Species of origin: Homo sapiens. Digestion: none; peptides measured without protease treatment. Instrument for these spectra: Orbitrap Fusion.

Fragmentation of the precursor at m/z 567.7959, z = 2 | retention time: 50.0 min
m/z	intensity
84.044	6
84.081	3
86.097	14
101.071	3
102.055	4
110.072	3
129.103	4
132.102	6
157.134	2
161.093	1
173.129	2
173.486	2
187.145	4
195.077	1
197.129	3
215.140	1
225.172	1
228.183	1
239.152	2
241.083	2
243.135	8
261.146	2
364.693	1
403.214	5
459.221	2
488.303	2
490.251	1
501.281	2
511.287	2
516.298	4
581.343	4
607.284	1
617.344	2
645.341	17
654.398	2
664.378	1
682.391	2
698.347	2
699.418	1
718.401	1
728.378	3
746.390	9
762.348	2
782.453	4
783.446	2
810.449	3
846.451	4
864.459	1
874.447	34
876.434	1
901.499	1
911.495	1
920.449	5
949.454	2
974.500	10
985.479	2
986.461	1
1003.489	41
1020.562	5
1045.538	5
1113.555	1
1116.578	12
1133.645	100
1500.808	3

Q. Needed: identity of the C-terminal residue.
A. Leucine or isoleucine (L/I).

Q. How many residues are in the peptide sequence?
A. 9 amino acid residues.

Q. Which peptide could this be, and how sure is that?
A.
1. RVM[Oxidation]LETQEL 0.99

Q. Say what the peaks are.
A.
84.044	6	imm. E-18
84.081	3	?
86.097	14	imm. L/I
101.071	3	imm. Q
102.055	4	imm. E
110.072	3	?
129.103	4	?
132.102	6	y1
157.134	2	?
161.093	1	?
173.129	2	?
173.486	2	?
187.145	4	?
195.077	1	?
197.129	3	?
215.140	1	?
225.172	1	?
228.183	1	a2
239.152	2	b2-17
241.083	2	?
243.135	8	y2-18
261.146	2	y2
364.693	1	b6-18^2+
403.214	5	b3
459.221	2	?
488.303	2	a4
490.251	1	y4
501.281	2	?
511.287	2	?
516.298	4	b4
581.343	4	b5-64
607.284	1	?
617.344	2	a5
645.341	17	b5
654.398	2	?
664.378	1	?
682.391	2	b6-64
698.347	2	?
699.418	1	?
718.401	1	?
728.378	3	b6-18
746.390	9	b6
762.348	2	?
782.453	4	?
783.446	2	?
810.449	3	b7-64
846.451	4	a7
864.459	1	?
874.447	34	b7
876.434	1	?
901.499	1	?
911.495	1	?
920.449	5	?
949.454	2	?
974.500	10	?
985.479	2	b8-18
986.461	1	b8-17
1003.489	41	b8
1020.562	5	?
1045.538	5	?
1113.555	1	?
1116.578	12	?
1133.645	100	?
1500.808	3	?